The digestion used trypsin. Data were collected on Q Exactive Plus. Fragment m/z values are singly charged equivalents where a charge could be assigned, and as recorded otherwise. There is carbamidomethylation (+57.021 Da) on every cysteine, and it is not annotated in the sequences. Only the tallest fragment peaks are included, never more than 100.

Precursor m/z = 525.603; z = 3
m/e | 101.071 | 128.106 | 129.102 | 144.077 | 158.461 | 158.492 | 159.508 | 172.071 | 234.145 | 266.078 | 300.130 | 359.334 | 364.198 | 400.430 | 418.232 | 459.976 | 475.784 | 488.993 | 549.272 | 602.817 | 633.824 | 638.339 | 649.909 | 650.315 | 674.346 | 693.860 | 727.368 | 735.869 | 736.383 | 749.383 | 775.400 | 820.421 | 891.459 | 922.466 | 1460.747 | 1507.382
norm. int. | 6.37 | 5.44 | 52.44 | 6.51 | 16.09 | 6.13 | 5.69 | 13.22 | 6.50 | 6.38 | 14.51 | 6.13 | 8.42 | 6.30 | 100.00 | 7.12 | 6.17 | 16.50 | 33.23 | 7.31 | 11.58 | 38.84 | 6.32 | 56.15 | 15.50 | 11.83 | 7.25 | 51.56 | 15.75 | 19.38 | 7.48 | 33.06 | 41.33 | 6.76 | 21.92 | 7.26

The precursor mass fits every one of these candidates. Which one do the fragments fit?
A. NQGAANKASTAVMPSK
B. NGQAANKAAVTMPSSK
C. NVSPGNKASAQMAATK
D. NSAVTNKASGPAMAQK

Option B. Matched fragment ions of the b and y series: 7 for A, 12 for B, 1 for C and 1 for D.

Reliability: 0.99
Matched peaks: y(2) 234.15; y(4) 418.23; y(5) 549.27; y(6) 650.32; y(7) 749.38; y(8) 820.42; y(9) 891.46; y(12)^2 602.82; y(13)^2 638.34; y(15) 1460.75; b(2) 172.07; b(3) 300.13; y(1)-H2O 129.10; y(14)-NH3^2 693.86; a(2) 144.08; Q immonium 101.07